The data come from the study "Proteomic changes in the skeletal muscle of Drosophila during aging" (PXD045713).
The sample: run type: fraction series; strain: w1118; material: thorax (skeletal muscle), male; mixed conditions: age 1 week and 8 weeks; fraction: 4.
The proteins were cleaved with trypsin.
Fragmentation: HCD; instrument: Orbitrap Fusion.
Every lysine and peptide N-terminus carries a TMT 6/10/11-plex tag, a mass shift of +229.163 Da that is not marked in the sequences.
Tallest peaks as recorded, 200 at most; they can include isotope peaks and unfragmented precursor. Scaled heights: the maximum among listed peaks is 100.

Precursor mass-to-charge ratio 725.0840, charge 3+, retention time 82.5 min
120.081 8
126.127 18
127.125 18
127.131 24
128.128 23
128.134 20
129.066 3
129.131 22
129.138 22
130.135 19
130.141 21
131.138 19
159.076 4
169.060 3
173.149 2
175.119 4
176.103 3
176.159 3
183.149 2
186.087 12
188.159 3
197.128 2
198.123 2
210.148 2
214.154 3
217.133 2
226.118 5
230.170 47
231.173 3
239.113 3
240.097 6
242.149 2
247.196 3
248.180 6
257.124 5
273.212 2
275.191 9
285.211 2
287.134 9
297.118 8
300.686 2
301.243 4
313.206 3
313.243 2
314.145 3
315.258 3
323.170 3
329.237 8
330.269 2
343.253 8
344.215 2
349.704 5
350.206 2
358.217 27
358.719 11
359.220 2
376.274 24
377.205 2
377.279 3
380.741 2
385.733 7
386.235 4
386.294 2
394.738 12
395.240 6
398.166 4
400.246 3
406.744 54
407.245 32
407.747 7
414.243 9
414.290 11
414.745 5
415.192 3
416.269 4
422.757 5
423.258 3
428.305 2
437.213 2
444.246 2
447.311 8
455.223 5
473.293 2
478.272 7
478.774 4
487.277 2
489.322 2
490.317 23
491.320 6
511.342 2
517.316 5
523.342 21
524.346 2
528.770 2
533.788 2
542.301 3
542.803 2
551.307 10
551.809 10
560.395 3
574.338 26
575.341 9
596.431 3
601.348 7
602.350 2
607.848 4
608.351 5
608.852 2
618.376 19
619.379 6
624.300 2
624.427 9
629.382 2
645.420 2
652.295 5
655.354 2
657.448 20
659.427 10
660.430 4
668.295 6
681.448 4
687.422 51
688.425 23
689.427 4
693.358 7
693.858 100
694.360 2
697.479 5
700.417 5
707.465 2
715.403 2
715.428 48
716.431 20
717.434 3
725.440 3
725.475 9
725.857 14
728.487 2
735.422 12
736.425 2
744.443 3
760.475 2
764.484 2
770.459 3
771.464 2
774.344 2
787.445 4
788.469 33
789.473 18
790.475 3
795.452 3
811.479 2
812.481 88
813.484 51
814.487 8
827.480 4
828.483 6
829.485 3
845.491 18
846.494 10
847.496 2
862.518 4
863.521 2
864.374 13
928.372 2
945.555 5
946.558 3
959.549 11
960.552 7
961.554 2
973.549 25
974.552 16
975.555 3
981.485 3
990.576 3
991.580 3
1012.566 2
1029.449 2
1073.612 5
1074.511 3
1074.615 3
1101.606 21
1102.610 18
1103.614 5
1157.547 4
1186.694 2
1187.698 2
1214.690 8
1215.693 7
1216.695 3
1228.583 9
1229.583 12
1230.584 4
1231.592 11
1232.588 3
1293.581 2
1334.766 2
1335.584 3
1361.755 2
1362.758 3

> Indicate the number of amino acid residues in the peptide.
The peptide is 16 residues long.

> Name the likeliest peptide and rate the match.
VSTGLTGQQLFPPQNK
Certainty: high, 99%

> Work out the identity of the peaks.
y5: 812.481
y5++: 406.744
b5: 687.422
y5 iso1: 813.484
y4: 715.428
cleaved tag: 230.170
b6: 788.469
y5++ iso1: 407.245
y4++: 358.217
b4: 574.338
b8: 973.549
reporter ion: 127.131
y1: 376.274
y2: 490.317
b5 iso1: 688.425
reporter ion: 128.128
reporter ion: 129.131
reporter ion: 129.138
reporter ion: 130.141
b9: 1101.606
reporter ion: 128.134
y4 iso1: 716.431
reporter ion: 131.138
reporter ion: 130.135
y3: 618.376
b7: 845.491
reporter ion: 126.127
b6 iso1: 789.473
b9 iso1: 1102.610
reporter ion: 127.125
b8 iso1: 974.552
int GQ: 186.087
y4++ iso1: 358.719
y6: 959.549
b7 iso1: 846.494
a5: 659.427
b4 iso1: 575.341
int TGQ: 287.134
y5 iso2: 814.487
b10: 1214.690
b1: 329.237
F immonium: 120.081
y5++ iso2: 407.747
y3-NH3: 601.348
b10 iso1: 1215.693
y6 iso1: 960.552
y2 iso1: 491.320
y3 iso1: 619.379
b3: 517.316
int PQ: 226.118
y4-NH3++: 349.704
a8: 945.555
int QQ: 257.124
b9 iso2: 1103.614
a9: 1073.612
b2: 416.269
a1: 301.243
b7-H2O: 827.480
int TG: 159.076
b5 iso2: 689.427
a5 iso1: 660.430
int GQQ: 314.145
a9 iso1: 1074.615
b8 iso2: 975.555
cleaved tag iso1: 231.173
y1 iso1: 377.279
b10 iso2: 1216.695
int TGQQ: 415.192
b6 iso2: 790.475
y5-NH3: 795.452
b11 iso1: 1362.758
a8 iso1: 946.558
y4 iso2: 717.434
b6-H2O: 770.459
int PPQ: 323.170
int QL-CO: 214.154
int QL: 242.149
int PPQN: 437.213
y4-NH3++ iso1: 350.206
a6: 760.475
y3-NH3 iso1: 602.350
b11: 1361.755
y4++ iso2: 359.220
a10: 1186.694
y6 iso2: 961.554
b7 iso2: 847.496
y2-NH3: 473.293
int PQ-CO: 198.123
b6-H2O iso1: 771.464
a10 iso1: 1187.698
a3: 489.322